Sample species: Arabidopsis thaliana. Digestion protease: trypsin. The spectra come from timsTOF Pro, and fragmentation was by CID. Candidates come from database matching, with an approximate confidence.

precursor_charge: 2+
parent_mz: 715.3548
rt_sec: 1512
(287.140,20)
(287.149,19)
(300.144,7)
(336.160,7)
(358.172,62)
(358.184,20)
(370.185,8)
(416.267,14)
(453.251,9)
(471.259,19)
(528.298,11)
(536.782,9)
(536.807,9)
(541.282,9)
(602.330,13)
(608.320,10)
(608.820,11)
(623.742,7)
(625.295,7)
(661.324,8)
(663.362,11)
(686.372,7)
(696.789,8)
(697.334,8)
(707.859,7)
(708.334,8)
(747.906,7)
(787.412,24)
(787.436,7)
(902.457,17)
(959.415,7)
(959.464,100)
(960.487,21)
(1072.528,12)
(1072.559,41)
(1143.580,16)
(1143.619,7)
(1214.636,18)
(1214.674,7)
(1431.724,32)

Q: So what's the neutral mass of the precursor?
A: M = (m/z − 1.00728) × 2 = 1428.695 Da.

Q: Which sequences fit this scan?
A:
1. SQAALGDANADAIGR (confident, 99%)

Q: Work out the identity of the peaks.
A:
416.267	y(4)
602.330	y(6)
787.412	y(8)
902.457	y(9)
959.464	y(10)
1072.528	y(11)
536.782	y(11)++
1143.580	y(12)
1214.636	y(13)
287.140	b(3)
358.172	b(4)
471.259	b(5)
453.251	b(5)-H2O
625.295	b(7)-H2O
697.334	b(8)-NH3

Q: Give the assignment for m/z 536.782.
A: The peak at m/z 536.782 is the ion y(11)++, which here means the last 11 residues (LGDANADAIGR), charge 2+.

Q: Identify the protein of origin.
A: Ribulose bisphosphate carboxylase/oxygenase activase, chloroplastic (RCA, P10896), residues 418 to 432; the same sequence is also encoded elsewhere (other genes: 1).

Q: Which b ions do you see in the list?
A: b3, b4 and b5.

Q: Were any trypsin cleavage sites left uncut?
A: No site was missed.